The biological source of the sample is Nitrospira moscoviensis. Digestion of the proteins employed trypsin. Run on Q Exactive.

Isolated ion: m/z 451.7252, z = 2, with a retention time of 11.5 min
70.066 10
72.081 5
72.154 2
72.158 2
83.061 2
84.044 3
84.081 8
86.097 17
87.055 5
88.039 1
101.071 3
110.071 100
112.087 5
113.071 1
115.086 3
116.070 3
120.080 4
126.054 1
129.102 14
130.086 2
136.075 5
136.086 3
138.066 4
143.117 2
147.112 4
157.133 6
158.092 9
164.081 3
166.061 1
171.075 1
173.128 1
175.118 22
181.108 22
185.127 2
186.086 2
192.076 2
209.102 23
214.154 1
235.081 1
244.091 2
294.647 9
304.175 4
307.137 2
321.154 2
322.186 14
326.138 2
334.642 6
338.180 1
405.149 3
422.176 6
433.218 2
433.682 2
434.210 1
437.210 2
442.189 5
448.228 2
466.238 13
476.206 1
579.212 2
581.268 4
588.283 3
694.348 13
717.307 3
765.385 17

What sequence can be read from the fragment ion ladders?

The precursor is at m/z 451.7252, its charge is 2+, and its neutral mass is 901.436 Da.

y ions, from the C-terminus, starting at water plus a proton (19.018):
y1 175.118: +156.100 = R
y2 338.180: +163.062 = Y
y3 466.238: +128.058 = Q
y4 581.268: +115.030 = D
y5 694.348: +113.080 = L/I
y6 765.385: +71.037 = A
Between the last y ion and the whole peptide (MH+): 137.06 = H

Here is the b series, read from the N-terminus and starting from a proton (1.007):
b2 209.102: +208.095 = a mass that would fit A + H
b3 322.186: +113.084 = L/I
b4 437.210: +115.024 = D
Beyond the last b ion, up to the whole peptide (MH+, less water): 447.22 = a gap, not read here

Peptide: HALDQYR | calculated mass: 901.441 Da. Note that the steps do not separate L from I.

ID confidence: 99%
What each peak is:
175.118 → y1
338.180 → y2
466.238 → y3
581.268 → y4
694.348 → y5
765.385 → y6
209.102 → b2
322.186 → b3
437.210 → b4
158.092 → y1-NH3
321.154 → y2-NH3
448.228 → y3-H2O
304.175 → b3-H2O
181.108 → a2
157.133 → AL-CO internal
185.127 → AL internal
244.091 → DQ internal
84.044 → imm Q-NH3
86.097 → imm L/I
88.039 → imm D
101.071 → imm Q
110.071 → imm H
112.087 → imm R-NH3
136.075 → imm Y